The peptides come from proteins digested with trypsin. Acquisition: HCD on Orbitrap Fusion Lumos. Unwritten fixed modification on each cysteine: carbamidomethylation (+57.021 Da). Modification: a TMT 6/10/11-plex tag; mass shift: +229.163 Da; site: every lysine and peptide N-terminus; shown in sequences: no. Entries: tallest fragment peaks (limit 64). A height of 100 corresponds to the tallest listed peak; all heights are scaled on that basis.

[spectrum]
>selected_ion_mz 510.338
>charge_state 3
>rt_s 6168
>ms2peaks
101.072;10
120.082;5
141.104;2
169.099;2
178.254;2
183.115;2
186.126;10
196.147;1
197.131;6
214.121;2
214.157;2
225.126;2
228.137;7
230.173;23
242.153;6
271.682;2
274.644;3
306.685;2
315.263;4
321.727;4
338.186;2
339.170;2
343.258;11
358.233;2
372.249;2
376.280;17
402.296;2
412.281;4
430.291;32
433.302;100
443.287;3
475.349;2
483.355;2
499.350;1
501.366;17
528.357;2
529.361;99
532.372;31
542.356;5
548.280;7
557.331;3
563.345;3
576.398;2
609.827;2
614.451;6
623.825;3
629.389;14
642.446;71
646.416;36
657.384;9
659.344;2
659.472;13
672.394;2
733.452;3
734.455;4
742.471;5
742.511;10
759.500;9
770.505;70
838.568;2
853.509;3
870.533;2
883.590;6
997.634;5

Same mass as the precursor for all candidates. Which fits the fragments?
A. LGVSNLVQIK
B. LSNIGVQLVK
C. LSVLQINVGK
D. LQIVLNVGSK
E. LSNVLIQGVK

C fits best. Count the b and y ions that match: 3 for A, 4 for B, 12 for C, 3 for D and 6 for E.

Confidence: 0.99
Assignments:
- 376.280: y1
- 433.302: y2
- 532.372: y3
- 646.416: y4
- 759.500: y5
- 343.258: b1
- 430.291: b2
- 529.361: b3
- 642.446: b4
- 770.505: b5
- 883.590: b6
- 997.634: b7
- 629.389: y4-NH3
- 742.471: y5-NH3
- 870.533: y6-NH3
- 412.281: b2-H2O
- 315.263: a1
- 402.296: a2
- 501.366: a3
- 614.451: a4
- 742.511: a5
- 186.126: int(NV-CO)
- 214.121: int(NV)
- 214.157: int(LQ-CO)
- 228.137: int(IN)
- 242.153: int(LQ)
- 101.072: imm. Q
- 230.173: whole tag